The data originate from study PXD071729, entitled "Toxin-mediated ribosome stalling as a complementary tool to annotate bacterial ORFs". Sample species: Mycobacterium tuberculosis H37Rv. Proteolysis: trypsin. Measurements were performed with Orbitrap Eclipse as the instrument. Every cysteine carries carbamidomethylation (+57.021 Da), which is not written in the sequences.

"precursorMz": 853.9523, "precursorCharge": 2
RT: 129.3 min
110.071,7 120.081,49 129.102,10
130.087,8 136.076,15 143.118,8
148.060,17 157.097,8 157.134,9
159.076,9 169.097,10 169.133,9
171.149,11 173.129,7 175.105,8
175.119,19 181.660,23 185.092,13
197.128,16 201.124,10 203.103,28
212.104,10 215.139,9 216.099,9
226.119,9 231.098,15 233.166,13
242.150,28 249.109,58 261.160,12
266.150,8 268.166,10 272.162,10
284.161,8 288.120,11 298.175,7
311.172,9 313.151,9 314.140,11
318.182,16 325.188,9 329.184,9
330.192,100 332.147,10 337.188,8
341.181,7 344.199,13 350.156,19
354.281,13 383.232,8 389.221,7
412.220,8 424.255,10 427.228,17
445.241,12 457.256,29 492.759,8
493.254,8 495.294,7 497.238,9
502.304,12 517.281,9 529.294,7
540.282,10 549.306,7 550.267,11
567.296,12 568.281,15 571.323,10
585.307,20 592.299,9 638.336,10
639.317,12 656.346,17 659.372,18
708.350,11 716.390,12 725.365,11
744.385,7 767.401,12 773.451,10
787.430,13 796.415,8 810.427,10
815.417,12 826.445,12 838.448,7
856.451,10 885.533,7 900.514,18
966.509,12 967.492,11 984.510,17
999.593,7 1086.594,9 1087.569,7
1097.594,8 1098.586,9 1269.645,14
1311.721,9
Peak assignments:
- 120.081: imm F
- 148.060: y_1
- 159.076: b_2
- 231.098: y_2-H2O
- 242.150: int IAG
- 249.109: y_2
- 272.162: b_3
- 318.182: int GLF
- 329.184: int SIAG
- 332.147: y_3-H2O
- 350.156: y_3
- 389.221: int AGLF
- 427.228: int ALQN
- 497.238: b_5-NH3
- 567.296: b_6-H2O
- 568.281: b_6-NH3
- 585.307: b_6
- 592.299: y_5-H2O
- 639.317: b_7-NH3
- 725.365: b_8-H2O
- 838.448: b_9-H2O
- 856.451: b_9
- 966.509: b_11-H2O
- 967.492: b_11-NH3
- 984.510: b_11
- 1097.594: b_12
Call: SALQNAASIAGLFLTTE 99%
Mods: none
Molecular formula: C75H123N19O26
Theoretical neutral mass: 1705.8887 Da
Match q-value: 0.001
Protein match: Chaperonin GroEL 2 (groEL2, P9WPE7)
Position in protein: 499-515
Species: Mycobacterium tuberculosis
Residues the ladder does not order: S1-A2, Q4-A6, A7-I9, A10-G11, F13-L14